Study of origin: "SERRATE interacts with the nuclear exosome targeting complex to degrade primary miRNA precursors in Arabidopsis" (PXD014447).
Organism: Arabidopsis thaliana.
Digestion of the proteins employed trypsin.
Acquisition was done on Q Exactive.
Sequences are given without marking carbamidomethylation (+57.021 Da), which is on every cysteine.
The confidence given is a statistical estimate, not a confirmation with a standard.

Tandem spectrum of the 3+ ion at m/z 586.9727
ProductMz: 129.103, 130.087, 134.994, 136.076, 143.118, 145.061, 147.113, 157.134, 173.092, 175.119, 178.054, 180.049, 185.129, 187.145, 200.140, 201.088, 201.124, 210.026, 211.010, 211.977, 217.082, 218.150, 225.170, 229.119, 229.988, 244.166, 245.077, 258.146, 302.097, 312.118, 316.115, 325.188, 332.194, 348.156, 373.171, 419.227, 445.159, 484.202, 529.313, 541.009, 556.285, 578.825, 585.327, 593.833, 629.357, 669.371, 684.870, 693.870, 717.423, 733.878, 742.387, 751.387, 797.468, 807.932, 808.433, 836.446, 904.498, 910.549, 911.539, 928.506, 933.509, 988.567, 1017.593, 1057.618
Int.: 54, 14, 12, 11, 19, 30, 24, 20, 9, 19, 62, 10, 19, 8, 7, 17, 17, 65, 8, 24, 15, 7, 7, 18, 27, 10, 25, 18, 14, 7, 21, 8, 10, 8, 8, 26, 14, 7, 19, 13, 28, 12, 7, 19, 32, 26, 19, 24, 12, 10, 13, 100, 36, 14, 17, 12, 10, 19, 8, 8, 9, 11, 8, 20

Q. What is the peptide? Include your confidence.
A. SGLDEAEFLKLHSNAK
Confidence in the match: 99%
Could also be: nothing close

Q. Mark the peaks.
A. y_1-H2O = 129.103 | y_1-NH3 = 130.087 | b_2 = 145.061 | y_1 = 147.113 | EA-CO internal = 173.092 | y_2-H2O = 200.140 | EA internal = 201.088 | y_2-NH3 = 201.124 | DE-CO internal = 217.082 | y_2 = 218.150 | LD internal = 229.119 | DE internal = 245.077 | b_3 = 258.146 | DEA internal = 316.115 | y_3 = 332.194 | AEF internal = 348.156 | b_4 = 373.171 | y_4 = 419.227 | DEAE internal = 445.159 | b_5-H2O = 484.202 | y_9++ = 529.313 | y_5 = 556.285 | y_10-NH3++ = 585.327 | y_10++ = 593.833 | y_11++ = 629.357 | y_6 = 669.371 | y_12-H2O++ = 684.870 | y_12++ = 693.870 | y_13-H2O++ = 742.387 | y_13++ = 751.387 | y_7 = 797.468 | y_14++ = 807.932 | y_14++ iso1 = 808.433 | y_15++ = 836.446 | y_8 = 910.549 | y_9 = 1057.618